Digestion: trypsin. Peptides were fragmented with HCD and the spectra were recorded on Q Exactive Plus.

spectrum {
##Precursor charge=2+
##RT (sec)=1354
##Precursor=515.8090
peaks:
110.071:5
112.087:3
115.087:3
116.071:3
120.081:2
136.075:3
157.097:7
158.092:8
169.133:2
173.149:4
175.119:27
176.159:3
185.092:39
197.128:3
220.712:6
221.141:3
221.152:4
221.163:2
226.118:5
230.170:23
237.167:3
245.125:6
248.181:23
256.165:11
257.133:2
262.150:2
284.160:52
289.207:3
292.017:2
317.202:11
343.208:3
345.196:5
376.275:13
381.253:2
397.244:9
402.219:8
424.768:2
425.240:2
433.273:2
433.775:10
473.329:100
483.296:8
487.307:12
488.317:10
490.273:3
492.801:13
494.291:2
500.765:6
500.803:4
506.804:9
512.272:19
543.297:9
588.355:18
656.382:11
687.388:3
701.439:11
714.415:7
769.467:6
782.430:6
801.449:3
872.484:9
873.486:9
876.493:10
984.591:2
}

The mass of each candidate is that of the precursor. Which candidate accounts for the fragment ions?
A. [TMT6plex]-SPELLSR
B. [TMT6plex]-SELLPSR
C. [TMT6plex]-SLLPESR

[TMT6plex]-SPELLSR, labeled A. Matched b and y ion counts: 8 for A, 5 for B and 5 for C.

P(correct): 95%
Annotated peaks:
112.087  imm. R-NH3
158.092  y1-NH3
175.119  y1
230.170  intact tag
245.125  y2-NH3
262.150  y2
289.207  a1
317.202  b1
488.317  y4
506.804  parent-H2O(2+)
543.297  b3
656.382  b4
714.415  y6
769.467  b5